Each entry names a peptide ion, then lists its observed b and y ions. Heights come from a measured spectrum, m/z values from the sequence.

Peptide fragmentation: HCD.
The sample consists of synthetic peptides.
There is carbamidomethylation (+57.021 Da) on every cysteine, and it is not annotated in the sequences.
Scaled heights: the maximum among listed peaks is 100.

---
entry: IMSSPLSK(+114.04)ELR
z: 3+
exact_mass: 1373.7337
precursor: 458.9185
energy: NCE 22
masses: [175.119, 245.132, 288.203, 330.195, 332.164, 373.711, 417.246, 419.196, 478.780, 516.249, 522.296, 565.812, 629.333, 631.332, 659.383, 746.416, 859.500, 956.552]
heights: [10, 20, 9, 3, 2, 8, 10, 3, 98, 6, 21, 100, 5, 70, 10, 22, 4, 14]
annotation: ["y1", "b2", "y2", "y4^2+", "b3", "y5^2+", "y3", "b4", "y7^2+", "b5", "y8^2+", "y9^2+", "b6", "y10^2+", "y4", "y5", "y6", "y7"]

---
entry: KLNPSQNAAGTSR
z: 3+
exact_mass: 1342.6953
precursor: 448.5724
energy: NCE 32
masses: [175.119, 182.103, 242.186, 262.151, 270.661, 334.690, 356.229, 363.199, 391.711, 420.220, 427.230, 453.282, 491.257, 494.744, 540.314, 562.294, 668.373, 676.337, 782.416, 804.396, 853.453, 891.428]
heights: [10, 1, 4, 9, 2, 1, 24, 8, 8, 99, 4, 4, 100, 1, 10, 20, 25, 17, 25, 2, 5, 1]
annotation: ["y1", "y3^2+", "b2", "y2", "b5^2+", "b6^2+", "b3", "y3", "b7^2+", "y4", "b8^2+", "b4", "y5", "y10^2+", "b5", "y6", "b6", "y7", "b7", "y8", "b8", "y9"]

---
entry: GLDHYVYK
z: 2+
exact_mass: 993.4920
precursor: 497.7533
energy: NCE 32
masses: [147.113, 171.113, 286.140, 310.176, 355.187, 409.245, 412.701, 423.199, 469.243, 572.308, 586.262, 685.330, 709.367, 824.394, 848.394]
heights: [84, 28, 9, 78, 32, 24, 40, 34, 14, 38, 85, 100, 31, 62, 26]
annotation: ["y1", "b2", "b3", "y2", "y5^2+", "y3", "y6^2+", "b4", "y7^2+", "y4", "b5", "b6", "y5", "y6", "b7"]

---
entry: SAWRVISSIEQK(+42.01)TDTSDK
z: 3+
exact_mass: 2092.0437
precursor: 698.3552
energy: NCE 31
masses: [147.113, 159.076, 262.140, 349.172, 418.703, 450.219, 565.246, 600.325, 666.294, 713.409, 714.386, 800.441, 836.400, 887.473, 964.458, 967.995, 1000.557, 1093.501, 1129.600, 1257.659]
heights: [33, 11, 8, 19, 12, 32, 35, 19, 100, 31, 15, 17, 58, 91, 35, 7, 57, 45, 42, 6]
annotation: ["y1", "b2", "y2", "y3", "y7^2+", "y4", "y5", "b5", "y6", "b6", "b12^2+", "b7", "y7", "b8", "y8", "y16^2+", "b9", "y9", "b10", "b11"]

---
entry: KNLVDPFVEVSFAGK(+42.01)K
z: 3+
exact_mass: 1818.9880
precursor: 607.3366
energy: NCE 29
masses: [147.113, 296.676, 317.218, 334.192, 356.229, 374.240, 389.727, 407.727, 445.277, 455.298, 457.261, 521.782, 570.325, 571.316, 592.345, 614.832, 667.377, 679.377, 778.446, 814.446, 907.488, 913.514, 1006.557, 1042.557]
heights: [9, 5, 8, 8, 2, 32, 2, 6, 42, 9, 8, 9, 32, 10, 42, 2, 21, 100, 42, 83, 48, 30, 11, 41]
annotation: ["y1", "y5^2+", "y2", "b6^2+", "b3", "y3", "y7^2+", "b7^2+", "y4", "b4", "b8^2+", "b9^2+", "b5", "b10^2+", "y5", "b11^2+", "b6", "y6", "y7", "b7", "y8", "b8", "y9", "b9"]

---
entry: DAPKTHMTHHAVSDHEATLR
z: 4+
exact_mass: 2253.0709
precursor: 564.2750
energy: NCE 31
masses: [175.119, 363.698, 389.251, 412.542, 458.229, 460.288, 464.728, 514.262, 549.781, 555.923, 578.769, 581.278, 589.330, 598.937, 614.288, 618.310, 650.326, 663.822, 686.839, 690.010, 726.389, 737.363, 764.852, 802.884, 833.381, 871.413, 928.448, 1019.473, 1027.517, 1098.554]
heights: [24, 53, 24, 47, 24, 100, 18, 29, 53, 24, 24, 47, 82, 41, 6, 65, 18, 6, 12, 29, 12, 12, 53, 12, 12, 24, 18, 12, 12, 6]
annotation: ["y1", "y6^2+", "y3", "y11^3+", "y12^3+", "y4", "y8^2+", "y9^2+", "y10^2+", "b15^3+", "b10^2+", "y15^3+", "y5", "b16^3+", "b11^2+", "y11^2+", "b6", "b12^2+", "y12^2+", "y18^3+", "y6", "y13^2+", "b14^2+", "y14^2+", "b15^2+", "y15^2+", "y8", "b9", "y9", "y10"]

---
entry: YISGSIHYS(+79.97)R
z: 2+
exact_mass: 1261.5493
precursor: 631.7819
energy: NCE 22
masses: [175.119, 277.155, 342.117, 364.187, 421.208, 450.192, 493.708, 505.181, 508.240, 550.250, 621.324, 642.240, 755.324, 758.383, 842.356, 899.377, 986.409]
heights: [4, 50, 3, 13, 3, 4, 43, 3, 4, 10, 6, 14, 5, 10, 4, 12, 100]
annotation: ["y1", "b2", "y2", "b3", "b4", "y7^2+", "y8^2+", "y3", "b5", "y9^2+", "b6", "y4", "y5", "b7", "y6", "y7", "y8"]